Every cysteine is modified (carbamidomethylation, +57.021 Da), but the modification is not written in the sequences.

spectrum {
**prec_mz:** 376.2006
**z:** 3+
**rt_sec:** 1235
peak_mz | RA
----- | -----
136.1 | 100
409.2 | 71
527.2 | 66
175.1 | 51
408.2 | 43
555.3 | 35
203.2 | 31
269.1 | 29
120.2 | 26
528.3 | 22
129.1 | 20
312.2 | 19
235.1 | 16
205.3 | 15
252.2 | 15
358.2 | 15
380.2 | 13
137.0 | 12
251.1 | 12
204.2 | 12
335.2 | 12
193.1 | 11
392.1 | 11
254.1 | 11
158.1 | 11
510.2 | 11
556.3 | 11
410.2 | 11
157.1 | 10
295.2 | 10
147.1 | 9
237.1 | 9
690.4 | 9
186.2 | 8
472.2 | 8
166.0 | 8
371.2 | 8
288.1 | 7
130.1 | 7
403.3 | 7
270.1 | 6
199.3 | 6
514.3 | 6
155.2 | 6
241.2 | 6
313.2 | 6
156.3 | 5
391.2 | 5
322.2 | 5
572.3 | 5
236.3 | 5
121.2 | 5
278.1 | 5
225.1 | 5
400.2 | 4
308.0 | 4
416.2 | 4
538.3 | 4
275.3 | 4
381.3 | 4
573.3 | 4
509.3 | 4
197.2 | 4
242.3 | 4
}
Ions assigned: 175.1: y(1) | 312.2: y(2) | 409.2: y(3) | 572.3: y(4) | 254.1: b(2) | 555.3: b(5) | 157.1: y(1)-H2O | 158.1: y(1)-NH3 | 295.2: y(2)-NH3 | 129.1: a(1) | 408.2: b(4) or b(7)²⁺ | 120.2: Imm-F | 136.1: Imm-Y | 410.2: y(3) iso1 | 556.3: b(5) iso1
Assignment: RPPGFYPHR
Assignment confidence: secure, 99%
Monoisotopic mass: 1125.5832 Da; Cleavages seen: 5 of 8; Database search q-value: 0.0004; From protein: tRNA endonuclease ANKZF1 (ANKZF1, Q9H8Y5); Protein positions: 156-164

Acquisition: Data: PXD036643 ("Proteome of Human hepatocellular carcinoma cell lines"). Sample: Homo sapiens. Conditions of this sample: run type: fraction series; strain: HCCLM3; material: cultured cells; health: hepatocellular carcinoma; medium: DMEM with 10% fetal bovine serum; extract: whole-cell lysate tryptic peptides, high-pH reversed-phase fractionated; fraction: 5. Proteins were digested with trypsin. Fragmentation was carried out by HCD, with Q Exactive HF as the instrument. The fragment scans are low resolution (about ±0.5 m/z).